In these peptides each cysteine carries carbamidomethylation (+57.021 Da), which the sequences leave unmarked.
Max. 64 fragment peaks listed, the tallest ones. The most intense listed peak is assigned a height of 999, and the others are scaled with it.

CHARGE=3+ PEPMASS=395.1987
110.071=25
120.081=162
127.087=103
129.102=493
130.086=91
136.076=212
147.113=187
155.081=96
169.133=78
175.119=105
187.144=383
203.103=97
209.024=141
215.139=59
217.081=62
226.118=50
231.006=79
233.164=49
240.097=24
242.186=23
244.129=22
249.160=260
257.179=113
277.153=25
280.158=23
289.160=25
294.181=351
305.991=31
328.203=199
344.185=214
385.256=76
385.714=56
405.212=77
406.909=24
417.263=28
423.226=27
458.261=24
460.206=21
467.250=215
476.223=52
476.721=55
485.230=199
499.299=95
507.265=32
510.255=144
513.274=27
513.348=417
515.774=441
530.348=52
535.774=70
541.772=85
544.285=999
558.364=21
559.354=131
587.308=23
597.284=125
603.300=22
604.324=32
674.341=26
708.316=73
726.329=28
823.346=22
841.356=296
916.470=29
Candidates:
1. TLKDQ[+0.9840]SSEFK (0.99)
Modifications: deamidation on Q5 | Intensity explained: 39% | Bond coverage: 9 of 9 | Source protein: Interleukin-20 receptor subunit alpha (IL20RA, Q9UHF4) | Taxon: Homo sapiens | Order taken from the database: none
Labelled peaks:
* 120.081 = imm. F
* 129.102 = y1-H2O
* 130.086 = y1-NH3
* 147.113 = y1
* 187.144 = a2
* 215.139 = b2
* 277.153 = y2-NH3
* 294.181 = y2
* 405.212 = y3-H2O
* 423.226 = y3
* 458.261 = b4
* 460.206 = internal KDQ[+0.9840]S
* 476.223 = y8-H2O²⁺
* 476.721 = y8-NH3²⁺
* 485.230 = y8²⁺
* 510.255 = y4
* 541.772 = y9²⁺
* 587.308 = b5
* 597.284 = y5
* 674.341 = b6
* 708.316 = y6-H2O
* 726.329 = y6
* 823.346 = y7-H2O
* 841.356 = y7

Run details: Organism: Homo sapiens. The proteins underwent trypsin digestion. The technique used to fragment the peptides was HCD.